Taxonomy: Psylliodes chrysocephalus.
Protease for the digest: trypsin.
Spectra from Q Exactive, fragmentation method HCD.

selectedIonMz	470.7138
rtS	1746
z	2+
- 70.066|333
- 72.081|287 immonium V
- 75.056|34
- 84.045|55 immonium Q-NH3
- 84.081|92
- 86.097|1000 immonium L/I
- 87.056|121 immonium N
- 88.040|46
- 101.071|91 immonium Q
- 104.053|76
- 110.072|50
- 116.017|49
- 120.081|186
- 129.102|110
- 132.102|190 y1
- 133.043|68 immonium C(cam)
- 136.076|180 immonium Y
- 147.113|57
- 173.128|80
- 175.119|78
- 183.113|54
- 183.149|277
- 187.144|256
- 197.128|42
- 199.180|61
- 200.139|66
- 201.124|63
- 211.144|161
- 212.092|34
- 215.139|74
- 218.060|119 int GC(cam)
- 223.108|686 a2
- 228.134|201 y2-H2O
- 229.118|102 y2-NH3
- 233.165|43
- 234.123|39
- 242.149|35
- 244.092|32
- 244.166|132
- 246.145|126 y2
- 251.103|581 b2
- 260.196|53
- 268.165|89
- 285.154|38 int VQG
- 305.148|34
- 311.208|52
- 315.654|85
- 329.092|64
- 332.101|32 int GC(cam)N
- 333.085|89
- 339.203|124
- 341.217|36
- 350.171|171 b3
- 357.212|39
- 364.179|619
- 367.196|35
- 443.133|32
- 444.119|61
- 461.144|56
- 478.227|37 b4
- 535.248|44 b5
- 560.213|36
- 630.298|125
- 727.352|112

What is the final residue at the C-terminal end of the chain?
L/I = leucine or isoleucine.

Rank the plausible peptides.
SYVQGC(cam)NL (99%)

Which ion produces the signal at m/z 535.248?
You are looking at b5 at m/z 535.248, which corresponds to the first 5 residues (SYVQG), charge 1+.

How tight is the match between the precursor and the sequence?
Taking 470.7133 as the calculated m/z, the error equals +1.1 ppm.

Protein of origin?
lysozyme (PSYICH_LOCUS2571, A0A9P0CCG6), residues 336 to 343.

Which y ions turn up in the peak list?
y1 and y2.